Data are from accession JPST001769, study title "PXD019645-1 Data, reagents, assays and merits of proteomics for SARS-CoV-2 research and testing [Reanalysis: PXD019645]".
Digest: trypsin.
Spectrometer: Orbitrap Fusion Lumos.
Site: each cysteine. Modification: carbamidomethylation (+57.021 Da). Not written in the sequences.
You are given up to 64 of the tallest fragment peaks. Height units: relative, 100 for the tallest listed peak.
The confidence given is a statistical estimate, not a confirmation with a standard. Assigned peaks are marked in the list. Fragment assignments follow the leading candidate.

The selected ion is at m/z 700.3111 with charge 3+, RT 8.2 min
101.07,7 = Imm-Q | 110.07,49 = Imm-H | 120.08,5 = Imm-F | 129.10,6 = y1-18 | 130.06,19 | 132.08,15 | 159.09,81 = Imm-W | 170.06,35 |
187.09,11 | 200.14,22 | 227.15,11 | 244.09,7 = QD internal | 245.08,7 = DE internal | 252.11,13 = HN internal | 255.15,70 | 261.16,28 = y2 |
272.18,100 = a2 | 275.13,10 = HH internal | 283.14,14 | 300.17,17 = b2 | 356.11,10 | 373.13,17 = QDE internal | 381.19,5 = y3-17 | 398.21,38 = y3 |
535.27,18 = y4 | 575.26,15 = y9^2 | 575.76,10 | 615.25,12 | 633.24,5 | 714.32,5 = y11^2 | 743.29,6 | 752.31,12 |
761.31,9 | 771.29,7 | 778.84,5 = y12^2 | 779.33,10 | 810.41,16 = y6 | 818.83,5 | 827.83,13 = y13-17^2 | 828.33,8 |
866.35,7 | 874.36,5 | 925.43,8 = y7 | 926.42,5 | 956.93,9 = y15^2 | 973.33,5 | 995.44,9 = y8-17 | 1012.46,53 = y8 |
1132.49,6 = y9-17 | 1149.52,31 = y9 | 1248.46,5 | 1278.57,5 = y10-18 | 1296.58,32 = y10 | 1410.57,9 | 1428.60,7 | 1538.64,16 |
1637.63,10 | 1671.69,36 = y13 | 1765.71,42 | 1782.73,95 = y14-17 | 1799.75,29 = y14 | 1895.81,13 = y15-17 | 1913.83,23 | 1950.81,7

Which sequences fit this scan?
WLQDEMFHSDFQHHNK
Match confidence: 99%
Runners-up: -

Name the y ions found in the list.
y2, y3, y4, y6, y7, y8, y9, y10, y11, y12, y13, y14 and y15.

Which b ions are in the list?
b2.

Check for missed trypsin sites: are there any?
Zero missed sites.